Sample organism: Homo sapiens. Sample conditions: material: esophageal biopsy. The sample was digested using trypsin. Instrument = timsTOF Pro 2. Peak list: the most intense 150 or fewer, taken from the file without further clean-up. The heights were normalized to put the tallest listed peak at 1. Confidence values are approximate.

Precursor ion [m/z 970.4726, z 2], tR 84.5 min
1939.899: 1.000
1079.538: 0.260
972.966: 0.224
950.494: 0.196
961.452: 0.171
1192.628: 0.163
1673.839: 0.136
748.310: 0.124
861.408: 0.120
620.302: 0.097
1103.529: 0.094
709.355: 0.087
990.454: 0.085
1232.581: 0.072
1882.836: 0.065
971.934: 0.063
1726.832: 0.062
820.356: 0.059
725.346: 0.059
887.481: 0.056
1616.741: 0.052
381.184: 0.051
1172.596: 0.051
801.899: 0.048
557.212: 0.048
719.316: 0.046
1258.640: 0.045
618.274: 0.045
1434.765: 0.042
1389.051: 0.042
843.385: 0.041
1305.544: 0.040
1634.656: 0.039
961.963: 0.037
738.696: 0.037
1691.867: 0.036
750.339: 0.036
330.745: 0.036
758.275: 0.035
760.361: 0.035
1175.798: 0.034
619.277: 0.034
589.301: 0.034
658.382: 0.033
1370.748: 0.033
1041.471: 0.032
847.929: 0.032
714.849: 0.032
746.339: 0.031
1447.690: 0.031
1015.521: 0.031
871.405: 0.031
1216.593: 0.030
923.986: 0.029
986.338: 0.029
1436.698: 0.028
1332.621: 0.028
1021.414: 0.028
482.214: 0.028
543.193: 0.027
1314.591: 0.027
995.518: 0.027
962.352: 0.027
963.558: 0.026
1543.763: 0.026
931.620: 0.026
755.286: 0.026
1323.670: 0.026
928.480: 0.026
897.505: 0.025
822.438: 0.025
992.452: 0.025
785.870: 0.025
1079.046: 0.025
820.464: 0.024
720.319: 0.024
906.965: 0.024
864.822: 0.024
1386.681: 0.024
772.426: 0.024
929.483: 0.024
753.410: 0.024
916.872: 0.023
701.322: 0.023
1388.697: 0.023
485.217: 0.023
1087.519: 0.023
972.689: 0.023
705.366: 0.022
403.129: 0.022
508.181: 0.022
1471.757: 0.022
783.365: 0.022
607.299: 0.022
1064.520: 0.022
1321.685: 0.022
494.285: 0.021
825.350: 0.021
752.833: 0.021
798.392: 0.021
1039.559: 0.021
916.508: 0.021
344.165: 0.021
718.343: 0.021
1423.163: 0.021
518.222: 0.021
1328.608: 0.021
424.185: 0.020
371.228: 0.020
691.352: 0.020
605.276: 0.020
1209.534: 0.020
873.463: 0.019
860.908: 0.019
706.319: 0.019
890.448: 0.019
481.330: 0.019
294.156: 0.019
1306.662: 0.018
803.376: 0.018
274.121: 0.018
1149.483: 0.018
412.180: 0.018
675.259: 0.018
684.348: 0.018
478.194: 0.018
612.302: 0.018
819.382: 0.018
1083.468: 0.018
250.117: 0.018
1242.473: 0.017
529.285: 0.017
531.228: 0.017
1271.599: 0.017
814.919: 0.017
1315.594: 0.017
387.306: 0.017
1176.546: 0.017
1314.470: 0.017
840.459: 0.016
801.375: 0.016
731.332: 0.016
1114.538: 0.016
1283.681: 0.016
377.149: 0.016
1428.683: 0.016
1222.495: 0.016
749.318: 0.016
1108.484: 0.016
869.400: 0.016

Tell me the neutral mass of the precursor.
Result 1938.931 Da; calc: (m/z − 1.00728) × 2.

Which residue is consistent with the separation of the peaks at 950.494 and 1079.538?
The interval measures 129.044 and matches glutamate (E), residue mass 129.043.

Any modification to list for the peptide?
Yes, it is modified: oxidation on M2 and oxidation on M15.

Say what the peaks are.
381.184	y3
709.355	y6
950.494	y8
1079.538	y9
1192.628	y10
1321.685	y11
1434.765	y12
1691.867	y14
377.149	b3
748.310	b6
861.408	b7
990.454	b8
1103.529	b9
691.352	y6-H2O
1673.839	y14-H2O
843.385	b7-H2O
1428.683	b12-H2O
961.452	p-H2O++
749.318	b6 isotope

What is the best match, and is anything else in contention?
TM[+15.9949]QELEIELQSQLSM[+15.9949]K - high, 99%

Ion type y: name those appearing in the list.
y3, y6, y8, y9, y10, y11, y12 and y14.

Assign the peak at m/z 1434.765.
Ion y12 is the peak at m/z 1434.765: the last 12 residues (LEIELQSQLSMK), charge 1+.

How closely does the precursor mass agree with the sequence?
Referenced to the computed m/z of 970.4712, the error is +1.5 ppm.

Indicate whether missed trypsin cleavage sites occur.
Zero missed sites.